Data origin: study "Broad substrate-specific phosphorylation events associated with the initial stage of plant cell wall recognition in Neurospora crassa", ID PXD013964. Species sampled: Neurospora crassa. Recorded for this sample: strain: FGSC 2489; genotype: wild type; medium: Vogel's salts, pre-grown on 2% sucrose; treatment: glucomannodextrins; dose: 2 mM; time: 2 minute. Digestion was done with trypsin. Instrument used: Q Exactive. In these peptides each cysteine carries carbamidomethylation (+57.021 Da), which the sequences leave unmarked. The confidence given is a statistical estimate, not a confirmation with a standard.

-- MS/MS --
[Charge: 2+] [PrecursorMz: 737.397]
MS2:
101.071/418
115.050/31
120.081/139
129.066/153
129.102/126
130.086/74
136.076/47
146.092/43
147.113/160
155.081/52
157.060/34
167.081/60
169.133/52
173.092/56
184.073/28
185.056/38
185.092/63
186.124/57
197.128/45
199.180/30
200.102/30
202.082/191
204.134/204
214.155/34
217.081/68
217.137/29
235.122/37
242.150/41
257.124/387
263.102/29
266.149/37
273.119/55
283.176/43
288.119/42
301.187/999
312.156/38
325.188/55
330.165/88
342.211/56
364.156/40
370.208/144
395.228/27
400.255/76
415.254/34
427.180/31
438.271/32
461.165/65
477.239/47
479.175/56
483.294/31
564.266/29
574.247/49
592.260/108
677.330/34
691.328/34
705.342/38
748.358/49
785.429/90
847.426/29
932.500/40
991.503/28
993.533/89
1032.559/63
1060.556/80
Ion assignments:
147.113	y1 +K
204.134	y2 +G
301.187	y3 +P
400.255	y4 +V
991.503	y9
129.066	b2 +GA
257.124	b3 +Q
370.208	b4 +L
483.294	b5 +I
129.102	y1-H2O
130.086	y1-NH3
186.124	y2-H2O
283.176	y3-H2O
101.071	a2
342.211	a4
155.081	PG internal
169.133	VP-CO internal
197.128	VP internal
200.102	AQ internal
214.155	QL-CO internal
217.081	SE internal
242.150	QL internal
263.102	DF internal
312.156	SEL-H2O internal
330.165	SEL internal
479.175	DFSE internal
120.081	imm(F)
Peptide: GAQLIDFSELVPGK [secure]
Formula: C67H108N16O21
Protein's organism: Neurospora crassa
Measured neutral mass: 1472.779 Da